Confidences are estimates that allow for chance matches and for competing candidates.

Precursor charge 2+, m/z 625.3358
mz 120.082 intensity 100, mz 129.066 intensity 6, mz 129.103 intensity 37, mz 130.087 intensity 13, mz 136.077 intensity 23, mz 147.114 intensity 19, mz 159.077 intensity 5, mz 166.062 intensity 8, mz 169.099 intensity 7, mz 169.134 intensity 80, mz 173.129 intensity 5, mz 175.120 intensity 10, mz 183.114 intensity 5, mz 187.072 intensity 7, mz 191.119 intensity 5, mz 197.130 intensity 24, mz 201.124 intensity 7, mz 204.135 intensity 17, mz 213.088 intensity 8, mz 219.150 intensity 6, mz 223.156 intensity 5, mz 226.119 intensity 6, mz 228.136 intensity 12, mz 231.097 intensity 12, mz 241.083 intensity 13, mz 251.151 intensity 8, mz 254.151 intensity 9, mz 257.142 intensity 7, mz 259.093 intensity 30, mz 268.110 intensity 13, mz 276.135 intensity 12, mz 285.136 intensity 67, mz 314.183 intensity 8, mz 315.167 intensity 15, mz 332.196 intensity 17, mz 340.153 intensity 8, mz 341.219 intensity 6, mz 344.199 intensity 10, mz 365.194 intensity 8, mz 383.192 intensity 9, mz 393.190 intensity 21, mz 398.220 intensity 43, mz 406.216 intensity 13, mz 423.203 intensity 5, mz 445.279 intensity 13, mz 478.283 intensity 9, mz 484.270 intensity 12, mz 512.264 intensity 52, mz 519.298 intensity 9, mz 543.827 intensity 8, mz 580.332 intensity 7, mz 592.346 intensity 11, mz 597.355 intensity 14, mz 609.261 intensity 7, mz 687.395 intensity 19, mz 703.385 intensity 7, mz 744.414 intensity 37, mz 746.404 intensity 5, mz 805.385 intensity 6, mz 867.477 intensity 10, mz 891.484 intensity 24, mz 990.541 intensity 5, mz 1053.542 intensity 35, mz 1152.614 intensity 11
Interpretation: PVGEFQFIQGK [almost certain]
PTMs: none
Elemental formula: C59H88N14O16
Mass error: +5.4 ppm
Matched intensity: 42%
Bonds covered: 9 of 10
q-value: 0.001
Observed mass: 1248.657 Da
Residues the ladder does not order: F5-Q6
Identified fragments: 120.082: immonium F, 129.103: y_1-18, 130.087: y_1-17, 147.114: y_1, 169.134: a_2, 197.130: b_2, 204.135: y_2, 254.151: b_3, 314.183: y_3-18, 315.167: y_3-17, 332.196: y_3, 383.192: b_4, 423.203: FQF internal, 445.279: y_4, 592.346: y_5, 703.385: y_6-17, 805.385: b_7, 867.477: y_7, 1053.542: y_9, 1152.614: y_10

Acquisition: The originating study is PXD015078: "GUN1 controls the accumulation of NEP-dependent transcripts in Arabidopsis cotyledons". Taxon: Arabidopsis thaliana. Recorded for this sample: strain: Col-0; genotype: wild type; material: seedlings (cotyledons); treatment: lincomycin; time: 6 days after sowing; extract: soluble protein fraction. The protease here was trypsin. What were the spectra measured on? Q Exactive.